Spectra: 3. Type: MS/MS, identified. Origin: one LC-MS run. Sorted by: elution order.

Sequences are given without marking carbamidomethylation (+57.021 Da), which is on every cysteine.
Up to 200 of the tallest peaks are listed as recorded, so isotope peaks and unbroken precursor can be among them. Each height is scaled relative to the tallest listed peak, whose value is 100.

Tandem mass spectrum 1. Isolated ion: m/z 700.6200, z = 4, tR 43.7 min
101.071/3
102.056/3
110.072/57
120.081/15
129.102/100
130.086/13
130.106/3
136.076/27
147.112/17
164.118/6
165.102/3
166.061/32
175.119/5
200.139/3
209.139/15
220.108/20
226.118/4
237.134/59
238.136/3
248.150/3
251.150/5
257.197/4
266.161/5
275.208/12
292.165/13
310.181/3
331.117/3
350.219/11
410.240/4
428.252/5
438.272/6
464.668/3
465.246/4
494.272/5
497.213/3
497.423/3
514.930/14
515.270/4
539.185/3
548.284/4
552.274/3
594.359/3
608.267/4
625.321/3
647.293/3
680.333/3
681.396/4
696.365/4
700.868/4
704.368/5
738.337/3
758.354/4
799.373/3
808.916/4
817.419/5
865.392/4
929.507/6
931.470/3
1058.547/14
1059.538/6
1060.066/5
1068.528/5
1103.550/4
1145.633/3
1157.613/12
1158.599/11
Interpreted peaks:
147.112	y1 +K
275.208	y2 +K
438.272	y3 +Y
594.359	y5 +GV
681.396	y6 +S
929.507	y8 +TF
1058.547	y9 +E
1157.613	y10 +V
1103.550	y19^2+
237.134	b2 +VH
350.219	b3 +L
465.246	b4 +D
1059.538	b18^2+
129.102	y1-18
130.086	y1-17
257.197	y2-18
931.470	y16-17^2+
1158.599	y20-18^2+
680.333	b12-17^2+
209.139	a2
200.139	KA internal
251.150	HL internal
266.161	HK internal
292.165	YK internal
428.252	LDKA internal
494.272	HLDK internal
101.071	immonium Q
102.056	immonium E
110.072	immonium H
120.081	immonium F
136.076	immonium Y
130.106	y1-18 iso1
238.136	b2 iso1
Likeliest peptide: VHLDKAQQNNVEHKVETFSGVYKK as its M+1 isotope - 0.85

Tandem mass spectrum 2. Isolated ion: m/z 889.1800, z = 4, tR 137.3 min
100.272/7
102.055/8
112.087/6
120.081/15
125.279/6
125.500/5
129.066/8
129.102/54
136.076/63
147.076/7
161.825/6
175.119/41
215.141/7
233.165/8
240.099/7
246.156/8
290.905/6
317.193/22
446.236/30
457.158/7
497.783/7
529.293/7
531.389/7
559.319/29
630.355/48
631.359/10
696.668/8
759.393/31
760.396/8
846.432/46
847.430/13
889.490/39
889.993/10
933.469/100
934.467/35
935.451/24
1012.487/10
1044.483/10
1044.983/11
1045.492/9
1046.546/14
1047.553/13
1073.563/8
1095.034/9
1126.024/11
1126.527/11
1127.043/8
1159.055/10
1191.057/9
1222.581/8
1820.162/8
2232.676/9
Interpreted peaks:
175.119	y1 +R
246.156	y2 +A
317.193	y3 +A
446.236	y4 +E
559.319	y5 +L
630.355	y6 +A
759.393	y7 +E
846.432	y8 +S
933.469	y9 +S
1046.546	y10 +L
129.102	b2^2+ +KK
696.668	b18^3+
1126.024	b19^2+ +Y
102.055	immonium E
112.087	immonium R-17
120.081	immonium F
136.076	immonium Y
631.359	y6 iso1
760.396	y7 iso1
847.430	y8 iso1
934.467	y9 iso1
1047.553	y10 iso1
1126.527	b19^2+ iso1
Likeliest peptide: KKAKVDEFPLCGHM[Oxidation]VSDEYEQLSSEALEAAR - 0.90

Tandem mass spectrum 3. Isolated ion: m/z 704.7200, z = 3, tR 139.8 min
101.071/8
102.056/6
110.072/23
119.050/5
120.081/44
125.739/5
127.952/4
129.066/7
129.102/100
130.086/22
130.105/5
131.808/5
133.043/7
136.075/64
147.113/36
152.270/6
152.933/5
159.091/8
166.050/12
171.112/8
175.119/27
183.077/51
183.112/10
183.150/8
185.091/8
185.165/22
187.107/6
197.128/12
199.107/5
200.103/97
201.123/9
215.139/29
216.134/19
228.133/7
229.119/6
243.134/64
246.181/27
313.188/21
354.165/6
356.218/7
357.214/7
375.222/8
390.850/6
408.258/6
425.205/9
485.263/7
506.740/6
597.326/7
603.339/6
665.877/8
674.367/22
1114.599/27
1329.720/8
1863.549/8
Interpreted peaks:
147.113	y1 +K
246.181	y2 +V
375.222	y3 +E
603.339	y5 +EV
674.367	y6 +A
1114.599	y10
1329.720	y12 +SK
200.103	b2 +AQ
313.188	b3 +L
129.102	y1-18
130.086	y1-17
357.214	y3-18
183.077	b2-17
425.205	b4-17
356.218	LEL internal
485.263	LELE internal
101.071	immonium Q
102.056	immonium E
130.105	y1-18 iso1
Likeliest peptide: AQLELEVSKAQQLAEVEVK - 0.90

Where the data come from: The origin of the sample is Homo sapiens. Proteins were subjected to digestion with trypsin. Dissociation method: HCD.